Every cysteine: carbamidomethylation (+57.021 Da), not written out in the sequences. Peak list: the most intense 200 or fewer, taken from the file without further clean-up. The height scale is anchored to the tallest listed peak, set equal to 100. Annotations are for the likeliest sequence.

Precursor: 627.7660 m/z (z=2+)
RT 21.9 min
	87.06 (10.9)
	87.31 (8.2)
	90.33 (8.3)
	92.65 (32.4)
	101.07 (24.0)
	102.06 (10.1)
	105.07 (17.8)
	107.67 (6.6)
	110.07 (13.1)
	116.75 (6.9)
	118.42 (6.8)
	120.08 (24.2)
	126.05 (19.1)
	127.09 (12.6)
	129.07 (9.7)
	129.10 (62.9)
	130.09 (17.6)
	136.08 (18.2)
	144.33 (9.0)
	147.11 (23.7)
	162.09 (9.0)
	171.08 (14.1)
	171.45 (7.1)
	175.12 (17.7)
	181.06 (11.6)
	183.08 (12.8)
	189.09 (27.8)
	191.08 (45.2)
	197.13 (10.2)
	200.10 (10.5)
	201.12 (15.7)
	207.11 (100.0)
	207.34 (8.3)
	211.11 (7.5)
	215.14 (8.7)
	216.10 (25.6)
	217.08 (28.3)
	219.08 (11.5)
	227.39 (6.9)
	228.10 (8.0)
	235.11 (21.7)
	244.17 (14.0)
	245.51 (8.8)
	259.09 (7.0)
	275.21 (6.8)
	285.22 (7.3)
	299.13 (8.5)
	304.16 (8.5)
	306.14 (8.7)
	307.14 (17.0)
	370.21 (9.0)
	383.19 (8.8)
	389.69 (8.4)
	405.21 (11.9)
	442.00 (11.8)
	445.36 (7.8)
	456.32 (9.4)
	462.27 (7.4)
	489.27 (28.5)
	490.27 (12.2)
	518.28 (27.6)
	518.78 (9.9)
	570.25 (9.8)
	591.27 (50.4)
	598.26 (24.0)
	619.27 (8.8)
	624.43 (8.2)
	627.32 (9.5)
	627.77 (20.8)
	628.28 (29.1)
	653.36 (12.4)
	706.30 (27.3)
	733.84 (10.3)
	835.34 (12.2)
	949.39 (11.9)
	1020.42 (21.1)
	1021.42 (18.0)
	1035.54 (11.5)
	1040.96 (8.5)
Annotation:
175.12 y(1)
304.16 y(2)
405.21 y(3)
591.27 y(5)
706.30 y(6)
835.34 y(7)
949.39 y(8)
1020.42 y(9)
235.11 b(2)
306.14 b(3)
207.11 a(2)
87.06 imm N
102.06 imm E
120.08 imm F
1021.42 y(9) isotope
Proposed peptide: SFANEDGETER 99%
Molecular formula: C50H75N15O23
Monoisotopic mass: 1253.5160 Da
Error: +1.1 ppm
Matched intensity: 28%
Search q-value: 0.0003
Precursor neutral mass: 1253.517 Da

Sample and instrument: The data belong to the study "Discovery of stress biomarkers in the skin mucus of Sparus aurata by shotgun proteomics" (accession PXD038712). Sampled organism(s): Sparus aurata. Sample details: material: skin mucus; treatment: hypoxia. Proteins were proteolysed with trypsin. Recorded on Q Exactive.